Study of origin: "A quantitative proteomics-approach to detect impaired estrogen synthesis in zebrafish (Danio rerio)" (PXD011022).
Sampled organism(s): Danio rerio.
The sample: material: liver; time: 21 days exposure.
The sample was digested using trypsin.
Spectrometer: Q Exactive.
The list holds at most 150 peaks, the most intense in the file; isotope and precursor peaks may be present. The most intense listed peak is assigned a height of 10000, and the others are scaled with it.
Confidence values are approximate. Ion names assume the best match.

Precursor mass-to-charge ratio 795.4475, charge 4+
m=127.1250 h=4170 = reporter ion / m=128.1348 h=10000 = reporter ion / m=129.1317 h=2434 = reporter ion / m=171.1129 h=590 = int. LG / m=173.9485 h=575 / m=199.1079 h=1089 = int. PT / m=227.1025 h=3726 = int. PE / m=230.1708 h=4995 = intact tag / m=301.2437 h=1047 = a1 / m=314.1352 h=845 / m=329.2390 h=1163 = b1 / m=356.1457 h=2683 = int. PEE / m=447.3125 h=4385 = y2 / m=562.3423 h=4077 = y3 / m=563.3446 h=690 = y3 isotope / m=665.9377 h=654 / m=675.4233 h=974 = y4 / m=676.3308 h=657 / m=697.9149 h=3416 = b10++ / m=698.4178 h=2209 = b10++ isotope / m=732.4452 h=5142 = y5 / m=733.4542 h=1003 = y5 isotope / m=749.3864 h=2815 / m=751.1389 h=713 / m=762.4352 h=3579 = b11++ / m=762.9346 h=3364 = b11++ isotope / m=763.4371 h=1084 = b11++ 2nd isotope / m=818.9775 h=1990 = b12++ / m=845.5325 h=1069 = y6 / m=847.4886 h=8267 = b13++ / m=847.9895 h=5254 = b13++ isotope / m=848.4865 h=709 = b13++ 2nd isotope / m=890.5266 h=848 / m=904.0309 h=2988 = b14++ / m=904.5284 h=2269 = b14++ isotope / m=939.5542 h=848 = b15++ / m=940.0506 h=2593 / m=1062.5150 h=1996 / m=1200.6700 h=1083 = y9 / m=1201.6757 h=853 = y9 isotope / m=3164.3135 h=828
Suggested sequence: (tmt)-VIQELRPTLDELGIATPEELGIDK(tmt)A (99%)
Formula: C136[13C]8H242N32[15N]2O45; Calculated mass: 3177.7902 Da; Precursor mass error: -9.2 ppm; Matched intensity: 87%; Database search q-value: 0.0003; Protein: Cytochrome c oxidase subunit 5A, mitochondrial (cox5aa, Q4VBU7); Organism: Danio rerio; Specificity: one end was not made by the enzyme; Residues whose order the peaks leave open: I2-D10, P17-E19, K24-A25